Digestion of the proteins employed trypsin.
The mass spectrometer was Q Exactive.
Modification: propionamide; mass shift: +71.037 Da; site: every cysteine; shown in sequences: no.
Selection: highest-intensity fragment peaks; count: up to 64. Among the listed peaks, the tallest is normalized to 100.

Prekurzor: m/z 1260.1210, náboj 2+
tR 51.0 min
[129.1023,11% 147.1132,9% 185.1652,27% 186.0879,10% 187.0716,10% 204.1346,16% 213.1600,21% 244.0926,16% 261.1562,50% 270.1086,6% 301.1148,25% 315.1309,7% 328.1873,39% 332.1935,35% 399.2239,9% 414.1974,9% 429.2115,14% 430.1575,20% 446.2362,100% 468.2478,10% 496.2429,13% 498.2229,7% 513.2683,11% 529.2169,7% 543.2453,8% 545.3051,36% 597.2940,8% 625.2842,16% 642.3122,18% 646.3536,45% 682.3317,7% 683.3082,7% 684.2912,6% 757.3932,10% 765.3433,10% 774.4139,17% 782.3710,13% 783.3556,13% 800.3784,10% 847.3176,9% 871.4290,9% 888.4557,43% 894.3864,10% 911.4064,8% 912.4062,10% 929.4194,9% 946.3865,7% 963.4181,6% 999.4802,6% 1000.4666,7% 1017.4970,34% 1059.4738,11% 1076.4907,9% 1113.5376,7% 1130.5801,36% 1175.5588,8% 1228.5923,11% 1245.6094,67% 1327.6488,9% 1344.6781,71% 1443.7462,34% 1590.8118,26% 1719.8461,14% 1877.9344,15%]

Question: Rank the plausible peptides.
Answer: LVDANEGTEFVVDLENQTVNAGGK [99%]

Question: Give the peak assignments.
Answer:
ion	m/z
y5	446.2362
y13	1344.6781
y12	1245.6094
y3	261.1562
y7	646.3536
y9	888.4557
b3	328.1873
y11	1130.5801
y6	545.3051
y4	332.1935
y10	1017.4970
y14	1443.7462
a2	185.1652
y15	1590.8118
internal DAN	301.1148
b2	213.1600
internal DANE	430.1575
b6	642.3122
y8	774.4139
internal NE	244.0926
b6-NH3	625.2842
y2	204.1346
y18	1877.9344
y16	1719.8461
y5-NH3	429.2115
b5-NH3	496.2429
b8-NH3	783.3556
b8-H2O	782.3710
y12-NH3	1228.5923
b5	513.2683
b10-NH3	1059.4738
y1-H2O	129.1023
b8	800.3784
internal AN	186.0879
internal DA	187.0716
y1	147.1132
b4	399.2239
y9-NH3	871.4290
b9	929.4194
y13-NH3	1327.6488
b10	1076.4907
b11	1175.5588
b9-H2O	911.4064
y10-NH3	1000.4666
internal ANE	315.1309
y10-H2O	999.4802